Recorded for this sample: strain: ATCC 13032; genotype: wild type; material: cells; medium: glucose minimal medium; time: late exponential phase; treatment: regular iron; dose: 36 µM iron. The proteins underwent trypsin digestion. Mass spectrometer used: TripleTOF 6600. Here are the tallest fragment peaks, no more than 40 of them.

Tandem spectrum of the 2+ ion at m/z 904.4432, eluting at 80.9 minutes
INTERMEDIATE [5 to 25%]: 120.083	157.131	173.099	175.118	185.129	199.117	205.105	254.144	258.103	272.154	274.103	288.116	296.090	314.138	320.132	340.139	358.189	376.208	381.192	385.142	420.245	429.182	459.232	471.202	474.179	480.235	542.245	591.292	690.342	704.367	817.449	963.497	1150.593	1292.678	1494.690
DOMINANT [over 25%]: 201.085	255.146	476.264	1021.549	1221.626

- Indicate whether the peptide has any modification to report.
  Negative.

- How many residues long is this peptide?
  It has 17 residues.

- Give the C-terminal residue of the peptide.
  Arginine, R.

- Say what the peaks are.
  y1 +R at 175.118, y4 +GFP at 476.264, y5 +D at 591.292, y6 +L at 704.367, y7 +L at 817.449, y9 +GF at 1021.549, y10 +E at 1150.593, y11 +A at 1221.626, y12 +A at 1292.678, b2 +LA at 185.129, y2-17 at 255.146, y4-17 at 459.232, a2 at 157.131, int SDA at 274.103, imm F at 120.083

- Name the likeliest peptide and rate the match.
  LAESDAAEGFLLDGFPR - 99%